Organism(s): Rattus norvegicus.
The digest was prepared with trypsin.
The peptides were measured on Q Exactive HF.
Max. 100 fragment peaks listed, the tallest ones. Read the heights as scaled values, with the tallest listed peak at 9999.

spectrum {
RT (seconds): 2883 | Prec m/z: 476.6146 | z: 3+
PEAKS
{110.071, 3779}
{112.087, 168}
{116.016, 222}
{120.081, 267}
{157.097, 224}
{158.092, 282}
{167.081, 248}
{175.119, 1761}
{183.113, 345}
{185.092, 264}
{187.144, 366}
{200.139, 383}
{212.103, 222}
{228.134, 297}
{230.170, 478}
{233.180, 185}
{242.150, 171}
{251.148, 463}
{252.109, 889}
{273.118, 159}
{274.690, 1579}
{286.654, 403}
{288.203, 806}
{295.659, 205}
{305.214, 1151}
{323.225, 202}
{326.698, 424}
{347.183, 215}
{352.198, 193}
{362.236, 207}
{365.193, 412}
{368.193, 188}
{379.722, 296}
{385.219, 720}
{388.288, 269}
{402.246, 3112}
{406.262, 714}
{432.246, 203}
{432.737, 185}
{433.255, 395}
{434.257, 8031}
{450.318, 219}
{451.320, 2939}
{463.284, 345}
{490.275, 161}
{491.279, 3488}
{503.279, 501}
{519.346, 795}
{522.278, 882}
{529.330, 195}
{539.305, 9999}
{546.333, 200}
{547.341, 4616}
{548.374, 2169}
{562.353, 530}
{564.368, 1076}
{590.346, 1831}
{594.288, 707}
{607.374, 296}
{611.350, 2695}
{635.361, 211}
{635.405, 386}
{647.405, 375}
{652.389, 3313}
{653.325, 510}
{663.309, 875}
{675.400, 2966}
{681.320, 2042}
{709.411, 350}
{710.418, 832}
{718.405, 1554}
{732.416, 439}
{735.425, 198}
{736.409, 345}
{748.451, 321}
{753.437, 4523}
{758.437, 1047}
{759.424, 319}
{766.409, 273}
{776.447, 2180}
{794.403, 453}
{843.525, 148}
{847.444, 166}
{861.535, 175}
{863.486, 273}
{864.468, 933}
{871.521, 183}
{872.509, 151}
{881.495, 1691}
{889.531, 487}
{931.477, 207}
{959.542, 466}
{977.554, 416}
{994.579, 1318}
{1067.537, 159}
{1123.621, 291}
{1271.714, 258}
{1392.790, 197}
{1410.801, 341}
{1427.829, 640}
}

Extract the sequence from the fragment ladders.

The precursor ion (m/z 476.6146, charge 3+) has a neutral mass of 1426.822 Da.

y ladder, starting at 19.018 for water plus a proton, read from the C-terminus:
y1 175.119: +156.101 = R
y2 288.203: +113.084 = L/I
y3 402.246: +114.043 = N
y4 539.305: +137.059 = H
y5 652.389: +113.084 = L/I
y6 753.437: +101.048 = T
y7 881.495: +128.058 = Q
y8 994.579: +113.084 = L/I
How far from the last y ion to MH+? 433.25 = E with the terminal +304.21

Starting from a proton (1.007), the b series reads from the N-terminus:
b1 434.257: +433.250 = E with the terminal +304.21
b2 547.341: +113.084 = L/I
b3 675.400: +128.059 = Q
b4 776.447: +101.047 = T
b5 889.531: +113.084 = L/I

The matching peptide is [TMTpro]-ELQTLHNLR; 1426.822 Da is its calculated mass. These steps cannot tell L from I.

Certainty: 0.99
Interpreted peaks: 175.119 y1 | 288.203 y2 | 402.246 y3 | 539.305 y4 | 652.389 y5 | 326.698 y5(2+) | 753.437 y6 | 881.495 y7 | 994.579 y8 | 434.257 b1 | 547.341 b2 | 675.400 b3 | 776.447 b4 | 889.531 b5 | 158.092 y1-NH3 | 385.219 y3-NH3 | 522.278 y4-NH3 | 635.361 y5-NH3 | 735.425 y6-H2O | 736.409 y6-NH3 | 863.486 y7-H2O | 864.468 y7-NH3 | 432.246 y7-H2O(2+) | 432.737 y7-NH3(2+) | 977.554 y8-NH3 | 529.330 b2-H2O | 758.437 b4-H2O | 759.424 b4-NH3 | 871.521 b5-H2O | 872.509 b5-NH3 | 406.262 a1 | 519.346 a2 | 647.405 a3 | 748.451 a4 | 861.535 a5 | 1427.829 parent | 200.139 int. NL-CO | 228.134 int. NL | 242.150 int. LQ | 251.148 int. LH | 252.109 int. HN | 352.198 int. TLH | 365.193 int. LHN | 110.071 imm H | 112.087 imm R-NH3 | 305.214 cleaved tag